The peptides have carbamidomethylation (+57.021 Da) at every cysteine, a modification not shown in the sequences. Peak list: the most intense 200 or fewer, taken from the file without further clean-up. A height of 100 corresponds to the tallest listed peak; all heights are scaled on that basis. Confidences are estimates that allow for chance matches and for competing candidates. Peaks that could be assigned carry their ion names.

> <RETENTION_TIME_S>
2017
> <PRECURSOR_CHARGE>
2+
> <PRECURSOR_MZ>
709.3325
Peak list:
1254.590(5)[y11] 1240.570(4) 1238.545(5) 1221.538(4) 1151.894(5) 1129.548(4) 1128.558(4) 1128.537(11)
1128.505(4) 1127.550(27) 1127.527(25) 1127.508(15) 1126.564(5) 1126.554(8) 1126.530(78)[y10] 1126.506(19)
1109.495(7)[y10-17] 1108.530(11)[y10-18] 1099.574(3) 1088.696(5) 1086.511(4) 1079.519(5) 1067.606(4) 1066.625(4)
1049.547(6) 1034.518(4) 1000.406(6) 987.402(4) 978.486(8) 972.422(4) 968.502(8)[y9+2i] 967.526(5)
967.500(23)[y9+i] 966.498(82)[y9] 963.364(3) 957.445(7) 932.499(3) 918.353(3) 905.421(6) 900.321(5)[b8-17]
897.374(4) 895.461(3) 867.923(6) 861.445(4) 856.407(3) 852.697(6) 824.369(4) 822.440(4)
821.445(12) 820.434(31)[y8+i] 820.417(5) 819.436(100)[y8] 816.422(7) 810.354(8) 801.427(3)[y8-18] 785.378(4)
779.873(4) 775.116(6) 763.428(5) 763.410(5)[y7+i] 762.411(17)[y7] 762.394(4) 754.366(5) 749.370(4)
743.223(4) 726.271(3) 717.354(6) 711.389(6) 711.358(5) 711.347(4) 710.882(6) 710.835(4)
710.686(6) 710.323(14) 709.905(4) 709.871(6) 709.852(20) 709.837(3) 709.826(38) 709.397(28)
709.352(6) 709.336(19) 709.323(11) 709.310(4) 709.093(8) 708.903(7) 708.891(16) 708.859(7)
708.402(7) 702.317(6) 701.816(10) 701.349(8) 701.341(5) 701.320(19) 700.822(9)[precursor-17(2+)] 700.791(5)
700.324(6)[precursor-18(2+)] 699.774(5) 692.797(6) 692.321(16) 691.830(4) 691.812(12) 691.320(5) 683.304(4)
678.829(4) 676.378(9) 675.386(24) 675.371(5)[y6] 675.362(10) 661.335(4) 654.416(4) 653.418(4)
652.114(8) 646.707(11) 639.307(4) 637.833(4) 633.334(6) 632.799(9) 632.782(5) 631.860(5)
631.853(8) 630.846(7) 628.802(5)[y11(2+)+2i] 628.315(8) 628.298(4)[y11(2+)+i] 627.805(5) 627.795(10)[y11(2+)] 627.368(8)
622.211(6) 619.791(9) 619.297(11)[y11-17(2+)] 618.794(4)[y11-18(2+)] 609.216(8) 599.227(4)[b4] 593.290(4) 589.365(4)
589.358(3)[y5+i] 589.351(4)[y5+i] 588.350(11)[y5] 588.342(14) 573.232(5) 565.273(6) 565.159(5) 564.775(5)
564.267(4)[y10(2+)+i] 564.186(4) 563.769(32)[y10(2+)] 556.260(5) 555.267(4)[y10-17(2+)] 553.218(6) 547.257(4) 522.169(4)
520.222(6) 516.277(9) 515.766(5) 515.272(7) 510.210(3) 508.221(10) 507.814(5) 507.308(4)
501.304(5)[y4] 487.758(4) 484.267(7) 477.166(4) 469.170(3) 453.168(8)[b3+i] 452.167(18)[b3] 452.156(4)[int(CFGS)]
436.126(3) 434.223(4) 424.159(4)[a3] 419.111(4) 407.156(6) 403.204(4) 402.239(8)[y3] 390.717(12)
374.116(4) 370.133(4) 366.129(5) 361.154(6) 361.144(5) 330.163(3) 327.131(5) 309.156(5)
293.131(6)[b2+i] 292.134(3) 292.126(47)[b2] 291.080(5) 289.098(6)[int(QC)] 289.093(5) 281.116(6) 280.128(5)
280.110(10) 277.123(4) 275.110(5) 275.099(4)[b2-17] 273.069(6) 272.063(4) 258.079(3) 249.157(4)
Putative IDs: {"YQCFGSSSVNIR": 0.99}
Elemental formula: C60H92N18O20S; Monoisotopic mass: 1416.6456 Da; Precursor mass error: +3.4 ppm; Intensity explained: 35%; Bonds covered: 9 of 11; Taxon: Candidatus Lokiarchaeum; Measured neutral mass: 1416.650 Da; Residues whose order the peaks leave open: N10-R12

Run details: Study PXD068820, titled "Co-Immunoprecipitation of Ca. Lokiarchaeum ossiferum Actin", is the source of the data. Taxon: Candidatus Lokiarchaeum ossiferum. Sample details: material: formaldehyde-crosslinked cell lysate; treatment: IgG beads (control); extract: immunoprecipitation, on-bead digest. Proteins were cut into peptides with trypsin. Measured on timsTOF HT.